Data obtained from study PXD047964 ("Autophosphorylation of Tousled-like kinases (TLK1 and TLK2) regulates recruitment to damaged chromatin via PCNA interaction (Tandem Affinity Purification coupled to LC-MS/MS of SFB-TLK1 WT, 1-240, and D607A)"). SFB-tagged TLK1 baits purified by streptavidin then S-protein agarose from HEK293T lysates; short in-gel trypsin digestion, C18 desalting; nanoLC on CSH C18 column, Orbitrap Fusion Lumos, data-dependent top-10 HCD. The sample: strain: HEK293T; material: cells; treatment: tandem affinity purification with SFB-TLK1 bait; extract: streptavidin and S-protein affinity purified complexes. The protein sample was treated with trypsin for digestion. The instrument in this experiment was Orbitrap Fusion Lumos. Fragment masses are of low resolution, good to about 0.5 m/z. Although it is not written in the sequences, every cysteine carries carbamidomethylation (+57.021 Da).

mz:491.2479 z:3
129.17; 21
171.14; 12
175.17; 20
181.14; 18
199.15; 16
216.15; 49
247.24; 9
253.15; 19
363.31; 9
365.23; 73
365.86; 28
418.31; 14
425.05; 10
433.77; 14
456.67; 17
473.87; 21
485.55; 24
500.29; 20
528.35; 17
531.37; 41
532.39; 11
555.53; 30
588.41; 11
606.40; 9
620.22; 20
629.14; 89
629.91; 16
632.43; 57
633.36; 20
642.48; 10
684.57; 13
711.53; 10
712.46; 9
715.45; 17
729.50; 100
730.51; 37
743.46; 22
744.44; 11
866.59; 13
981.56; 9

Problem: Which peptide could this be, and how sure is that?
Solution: SQFKDHPTLNER, probability 99%

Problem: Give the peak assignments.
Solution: 175.17 -> y1, 199.15 -> b2-17, 216.15 -> b2, 363.31 -> b3 or b6-18^2, 365.23 -> y6^2, 418.31 -> y3, 433.77 -> y7^2, 485.55 -> precursor-18^3, 531.37 -> y4, 532.39 -> y4+i, 555.53 -> y9^2, 588.41 -> b5-18, 606.40 -> b5, 629.14 -> y10^2, 632.43 -> y5, 633.36 -> y5+i, 729.50 -> y6, 730.51 -> y6+i, 743.46 -> b6, 744.44 -> b6+i, 866.59 -> y7, 981.56 -> y8

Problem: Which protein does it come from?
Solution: Serine/threonine-protein kinase tousled-like 1 (TLK1, Q9UKI8), residues 444 to 455.

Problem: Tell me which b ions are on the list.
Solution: b2, b5 and b6.

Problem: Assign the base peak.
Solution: Assignment for m/z 729.50: y6, i.e. the last 6 residues (PTLNER), charge 1+.

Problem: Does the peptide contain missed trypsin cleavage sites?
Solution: 1 (after K4).